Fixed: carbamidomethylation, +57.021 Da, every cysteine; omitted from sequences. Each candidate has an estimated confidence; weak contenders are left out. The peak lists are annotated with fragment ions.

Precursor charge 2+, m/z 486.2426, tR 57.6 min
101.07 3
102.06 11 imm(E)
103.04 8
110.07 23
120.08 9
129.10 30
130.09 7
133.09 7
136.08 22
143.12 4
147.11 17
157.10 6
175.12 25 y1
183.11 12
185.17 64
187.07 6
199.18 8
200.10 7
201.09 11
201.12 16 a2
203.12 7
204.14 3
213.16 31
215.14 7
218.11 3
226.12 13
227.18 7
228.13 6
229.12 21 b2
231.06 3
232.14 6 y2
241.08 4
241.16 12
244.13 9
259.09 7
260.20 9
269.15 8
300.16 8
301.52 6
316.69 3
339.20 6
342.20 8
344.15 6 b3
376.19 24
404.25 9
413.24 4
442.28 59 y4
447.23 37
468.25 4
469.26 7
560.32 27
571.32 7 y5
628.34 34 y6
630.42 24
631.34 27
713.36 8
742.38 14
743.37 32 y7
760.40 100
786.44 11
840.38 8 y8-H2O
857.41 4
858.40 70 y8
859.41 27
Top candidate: LDN(deam)GEPLGR (99%)
Mods: deamidation on N3
Chemical formula: C40H66N12O16
Precursor error: -1.4 ppm
Explained intensity: 29%
Cleavages seen: 7 of 8
Measured neutral mass: 970.471 Da
Stretches of unproven order: P6-L7

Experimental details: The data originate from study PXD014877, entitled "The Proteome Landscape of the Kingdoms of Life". Experimental condition: organism: Gallus gallus; fraction: high-pH fraction 7. Proteolysis was carried out with trypsin. Measured on Q Exactive (HCD).